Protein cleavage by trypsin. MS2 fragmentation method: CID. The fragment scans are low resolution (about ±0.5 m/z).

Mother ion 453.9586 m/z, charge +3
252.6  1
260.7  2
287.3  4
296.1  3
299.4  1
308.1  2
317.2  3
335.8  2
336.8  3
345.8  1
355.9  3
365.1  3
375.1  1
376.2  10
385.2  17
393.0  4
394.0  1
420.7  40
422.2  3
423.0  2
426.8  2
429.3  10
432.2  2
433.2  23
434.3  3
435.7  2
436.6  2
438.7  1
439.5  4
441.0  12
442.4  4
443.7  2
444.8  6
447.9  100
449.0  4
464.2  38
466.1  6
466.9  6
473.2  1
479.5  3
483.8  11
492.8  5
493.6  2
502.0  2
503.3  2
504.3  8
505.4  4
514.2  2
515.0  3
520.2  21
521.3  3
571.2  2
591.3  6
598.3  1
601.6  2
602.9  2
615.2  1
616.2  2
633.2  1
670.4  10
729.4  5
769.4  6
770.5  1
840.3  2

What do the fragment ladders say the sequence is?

The 3+ precursor ion, m/z 453.9586, has neutral mass 1358.854 Da.

y-ion ladder, read starting at the C-terminus, from H2O plus a proton (19.018):
y1 376.2: +357.2 = K(+229.16)
y2 433.2: +57.0 = G
y3 520.2: +87.0 = S
y4 591.3: +71.1 = A
Spacing between the final y ion and MH+: 768.6 = a gap that this step does not resolve

The b series goes from the N-terminus, and its starting value is a proton (1.007):
b(n) 571.2: +570.2 = a gap that this step does not resolve
b(n) 670.4: +99.2 = V
b(n) 769.4: +99.0 = V

Together the steps give (570.2 Da)VVASGK(+229.16), with each open stretch written as its mass.

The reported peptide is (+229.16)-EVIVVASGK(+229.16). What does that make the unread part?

570.2 Da is (+229.16)-EVI, whose residues add up to 570.358.
Its calculated mass is 1358.854 Da, and the precursor gives 1358.854.

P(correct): 99%
Fragment annotation:
m/z 296.1: y4++
m/z 376.2: y1
m/z 385.2: b5++
m/z 420.7: b6++
m/z 433.2: y2
m/z 434.3: y2 iso1
m/z 447.9: precursor-H2O+++
m/z 464.2: b7++
m/z 483.8: b8-H2O++
m/z 503.3: y3-NH3
m/z 520.2: y3
m/z 521.3: y3 iso1
m/z 571.2: b3
m/z 591.3: y4
m/z 670.4: b4
m/z 769.4: b5
m/z 770.5: b5 iso1